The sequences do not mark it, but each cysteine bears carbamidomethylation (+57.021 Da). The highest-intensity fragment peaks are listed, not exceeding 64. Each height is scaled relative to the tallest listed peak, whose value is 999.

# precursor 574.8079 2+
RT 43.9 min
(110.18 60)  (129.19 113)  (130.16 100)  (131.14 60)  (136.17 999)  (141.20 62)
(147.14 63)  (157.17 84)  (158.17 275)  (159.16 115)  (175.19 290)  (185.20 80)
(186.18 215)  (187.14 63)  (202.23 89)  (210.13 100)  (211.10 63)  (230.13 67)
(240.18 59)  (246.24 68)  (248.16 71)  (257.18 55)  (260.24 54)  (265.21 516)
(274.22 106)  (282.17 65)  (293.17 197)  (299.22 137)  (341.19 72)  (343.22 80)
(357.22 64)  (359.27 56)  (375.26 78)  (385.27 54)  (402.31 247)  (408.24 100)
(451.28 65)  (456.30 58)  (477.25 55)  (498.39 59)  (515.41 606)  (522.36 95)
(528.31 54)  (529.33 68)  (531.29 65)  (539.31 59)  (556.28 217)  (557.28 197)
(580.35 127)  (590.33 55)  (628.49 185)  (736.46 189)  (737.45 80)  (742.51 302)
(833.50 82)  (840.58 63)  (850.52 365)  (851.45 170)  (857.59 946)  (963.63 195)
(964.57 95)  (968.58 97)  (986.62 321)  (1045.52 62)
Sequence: NALNGVELYR [99%]
Modifications: none; Elemental formula: C50H81N15O16; Error: +2.3 ppm; Matched intensity: 35%; Protein match: Uncharacterized protein (Tb04.2L9.800, Q581S8); Position in protein: 438-447; Neutral mass: 1147.601 Da; Residues the ladder does not order: N1-A2, G5-V6, L8-Y9
Fragment matches:
m/z 136.17: Imm-Y
m/z 157.17: y1-H2O
m/z 158.17: a2 or y1-NH3
m/z 175.19: y1
m/z 186.18: b2
m/z 282.17: b3-NH3
m/z 299.22: b3
m/z 385.27: a4
m/z 451.28: y3
m/z 580.35: y4
m/z 736.46: y6
m/z 737.45: y6 iso1
m/z 833.50: y7-NH3
m/z 850.52: y7
m/z 851.45: y7 iso1
m/z 963.63: y8
m/z 964.57: y8 iso1

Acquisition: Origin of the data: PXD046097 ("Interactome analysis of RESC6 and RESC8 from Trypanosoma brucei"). Sample origin: Trypanosoma brucei. Experimental condition: strain: procyclic form 29-13; material: mitochondrial extract; extract: streptavidin pulldown of biotinylated proteins; genotype: RESC6-TurboID, RESC14 RNAi. Digestion was done with trypsin. Instrument used: Orbitrap Fusion Lumos. Fragmentation used: HCD. Fragment masses are of low resolution, good to about 0.5 m/z.